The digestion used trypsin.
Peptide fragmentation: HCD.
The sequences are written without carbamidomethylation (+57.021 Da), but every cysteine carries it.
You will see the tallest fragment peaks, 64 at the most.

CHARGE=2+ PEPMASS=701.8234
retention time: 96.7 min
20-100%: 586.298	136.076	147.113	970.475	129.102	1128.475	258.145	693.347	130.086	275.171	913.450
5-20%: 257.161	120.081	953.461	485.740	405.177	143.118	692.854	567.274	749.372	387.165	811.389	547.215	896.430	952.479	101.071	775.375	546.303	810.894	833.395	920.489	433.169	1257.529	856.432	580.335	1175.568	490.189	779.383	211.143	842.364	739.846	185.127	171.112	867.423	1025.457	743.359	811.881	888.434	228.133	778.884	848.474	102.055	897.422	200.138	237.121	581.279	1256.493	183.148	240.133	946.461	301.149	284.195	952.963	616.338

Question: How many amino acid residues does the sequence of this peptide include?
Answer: Residue count: 12.

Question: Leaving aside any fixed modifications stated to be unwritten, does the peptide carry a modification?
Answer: Yes, it carries cyclisation to pyroglutamate on the N-terminus.

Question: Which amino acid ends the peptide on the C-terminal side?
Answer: Lysine, K.

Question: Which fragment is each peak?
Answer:
mz,ion
147.113,y(1) +K
275.171,y(2) +Q
546.303,y(4) +RD
856.432,y(6) +YF
913.450,y(7) +G
970.475,y(8) +G
485.740,y(8)(2+)
567.274,y(9)(2+) +Y
433.169,b(4)
490.189,b(5) +G
547.215,b(6) +G
1128.475,b(10)
129.102,y(1)-H2O
130.086,y(1)-NH3
257.161,y(2)-H2O
258.145,y(2)-NH3
896.430,y(7)-NH3
405.177,a(4)
101.071,imm. Q
120.081,imm. F
136.076,imm. Y

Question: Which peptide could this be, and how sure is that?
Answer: (-17.03)-QGTYGGYFRDQK (99%)

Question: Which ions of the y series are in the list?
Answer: y1, y2, y4, y6, y7, y8 and y9.

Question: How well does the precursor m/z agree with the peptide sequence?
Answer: The computed m/z is 701.8229; the error is therefore +0.7 ppm.